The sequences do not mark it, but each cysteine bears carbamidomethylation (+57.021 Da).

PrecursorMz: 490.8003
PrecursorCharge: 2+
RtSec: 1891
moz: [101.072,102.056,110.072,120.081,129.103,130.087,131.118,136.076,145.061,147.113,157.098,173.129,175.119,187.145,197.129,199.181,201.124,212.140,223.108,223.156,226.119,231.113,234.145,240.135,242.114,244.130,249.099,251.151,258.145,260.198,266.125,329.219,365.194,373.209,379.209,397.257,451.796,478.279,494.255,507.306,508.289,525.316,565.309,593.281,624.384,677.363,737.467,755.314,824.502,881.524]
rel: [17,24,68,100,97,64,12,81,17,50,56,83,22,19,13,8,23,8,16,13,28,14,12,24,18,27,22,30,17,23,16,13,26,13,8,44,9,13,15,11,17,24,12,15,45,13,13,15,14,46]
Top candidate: VGSLVQHLK
Reliability: confident
Modified residues: none | Formula: C44H77N13O12 | Monoisotopic mass: 979.5815 Da | Precursor mass error: +4.7 ppm | Share of listed intensity explained: 66% | Bonds covered: 8 of 8 | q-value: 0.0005 | Protein match: Sorbitol dehydrogenase (SORD, A0A9L0SY64) | Protein positions: 156-164
Peak annotations: 101.072: imm. Q, 110.072: imm. H, 129.103: a2, 130.087: y1-17, 145.061: int(GS), 147.113: y1, 157.098: b2, 173.129: int(SL-28), 201.124: int(SL), 223.156: int(HL-28), 226.119: b3-18, 240.135: int(GSL-18), 244.130: b3, 251.151: int(HL), 258.145: int(GSL), 260.198: y2, 266.125: int(QH), 365.194: int(VQH), 379.209: int(QHL), 397.257: y3, 478.279: int(LVQH), 507.306: y4-18, 508.289: y4-17, 525.316: y4, 624.384: y5, 737.467: y6, 824.502: y7, 881.524: y8

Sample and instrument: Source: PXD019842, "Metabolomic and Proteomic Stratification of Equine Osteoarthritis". Organism: Equus caballus. Conditions of this sample: material: synovial fluid; extract: ProteoMiner depleted. Cleaved with trypsin. The mass spectrometer used for acquisition was Q Exactive.